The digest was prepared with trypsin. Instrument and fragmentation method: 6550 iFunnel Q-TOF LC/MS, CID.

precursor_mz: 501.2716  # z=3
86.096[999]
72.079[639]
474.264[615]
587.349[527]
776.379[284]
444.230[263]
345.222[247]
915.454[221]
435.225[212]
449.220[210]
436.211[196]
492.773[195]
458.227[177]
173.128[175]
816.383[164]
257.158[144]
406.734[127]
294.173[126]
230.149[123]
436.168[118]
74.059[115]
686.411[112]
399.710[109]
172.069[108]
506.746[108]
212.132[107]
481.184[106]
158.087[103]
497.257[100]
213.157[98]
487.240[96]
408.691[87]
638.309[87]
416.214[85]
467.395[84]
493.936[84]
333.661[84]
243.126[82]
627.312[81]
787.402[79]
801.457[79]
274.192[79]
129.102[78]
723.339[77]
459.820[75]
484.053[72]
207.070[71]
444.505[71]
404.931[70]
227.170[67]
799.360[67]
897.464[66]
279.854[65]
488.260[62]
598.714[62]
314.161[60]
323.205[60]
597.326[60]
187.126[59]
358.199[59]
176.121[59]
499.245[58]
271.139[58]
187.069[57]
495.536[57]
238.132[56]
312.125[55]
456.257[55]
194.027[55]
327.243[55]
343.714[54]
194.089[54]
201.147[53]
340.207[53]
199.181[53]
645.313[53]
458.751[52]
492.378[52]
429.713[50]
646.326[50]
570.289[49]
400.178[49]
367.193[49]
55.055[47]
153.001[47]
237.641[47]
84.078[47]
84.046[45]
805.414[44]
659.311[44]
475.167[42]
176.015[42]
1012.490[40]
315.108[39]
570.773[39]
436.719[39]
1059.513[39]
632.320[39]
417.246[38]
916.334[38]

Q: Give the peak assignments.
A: {"274.19": "y2 +VR", "345.22": "y3 +A", "474.26": "y4 +E", "237.64": "y4^2+", "587.35": "y5 +I", "686.41": "y6 +V", "343.71": "y6^2+", "230.15": "b2 +TK", "416.21": "b4 +GE", "645.31": "b7 +AGT", "816.38": "b9 +GN", "408.69": "b9^2+", "915.45": "b10 +V", "458.23": "b10^2+", "257.16": "y2-17", "456.26": "y4-18", "627.31": "b7-18", "314.16": "b7-18^2+", "799.36": "b9-17", "400.18": "b9-17^2+", "449.22": "b10-18^2+", "570.29": "b12-18^2+", "570.77": "b12-17^2+", "74.06": "a1", "187.07": "int(GE)", "213.16": "int(VI)", "271.14": "int(GNV)", "72.08": "Imm-V", "86.10": "Imm-L/I"}

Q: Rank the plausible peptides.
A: TKGEAGTGNVIEAVR - 99%